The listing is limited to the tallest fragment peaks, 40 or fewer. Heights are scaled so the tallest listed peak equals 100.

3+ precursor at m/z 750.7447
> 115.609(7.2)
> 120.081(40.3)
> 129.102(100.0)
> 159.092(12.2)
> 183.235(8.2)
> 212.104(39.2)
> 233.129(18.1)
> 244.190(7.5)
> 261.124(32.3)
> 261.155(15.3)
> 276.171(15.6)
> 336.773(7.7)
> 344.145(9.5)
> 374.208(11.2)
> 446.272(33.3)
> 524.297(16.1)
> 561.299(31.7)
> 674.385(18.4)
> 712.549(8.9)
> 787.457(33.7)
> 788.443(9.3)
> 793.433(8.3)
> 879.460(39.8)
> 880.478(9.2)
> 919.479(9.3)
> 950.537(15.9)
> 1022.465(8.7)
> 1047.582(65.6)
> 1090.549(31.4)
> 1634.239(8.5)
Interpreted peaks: F immonium = 120.081, y1-H2O = 129.102, PN internal = 212.104, PY-CO internal = 233.129, PY internal = 261.124, y2 = 261.155, b2 = 276.171, DLD internal = 344.145, LPY internal = 374.208, y4 = 446.272, y9++ = 524.297, y5 = 561.299, y6 = 674.385, y7 = 787.457, b7 = 879.460, y8 = 950.537, y9 = 1047.582, b9 = 1090.549
Rank 1: FKLDLDFPNLPYLLDGKNK
Match confidence: secure
Molecular formula: C107H164N24O29
Monoisotopic mass: 2249.2096 Da
Precursor mass error: +1.2 ppm
Share of listed intensity explained: 84%
Bonds covered: 10 of 18
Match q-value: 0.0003
Protein: Glutathione S-transferase Mu 3 (GSTM3, P21266)
Protein positions: 55-73
Measured neutral mass: 2249.212 Da
Order not fixed by the main ion series: F1-K2, L3-F7, P8-N9, G16-K17, N18-K19

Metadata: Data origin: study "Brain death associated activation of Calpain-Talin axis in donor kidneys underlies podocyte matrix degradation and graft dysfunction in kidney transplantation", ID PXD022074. Taxon: Homo sapiens. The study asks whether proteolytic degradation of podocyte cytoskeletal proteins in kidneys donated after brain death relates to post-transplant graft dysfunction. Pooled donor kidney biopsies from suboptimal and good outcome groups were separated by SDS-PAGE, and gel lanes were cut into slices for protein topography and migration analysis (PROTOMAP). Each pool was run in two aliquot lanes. The sample: run type: fraction series; material: kidney cortex biopsy, pooled; fraction: gel slice 19. Protease used: trypsin. Mass spectrometer used: Q Exactive HF.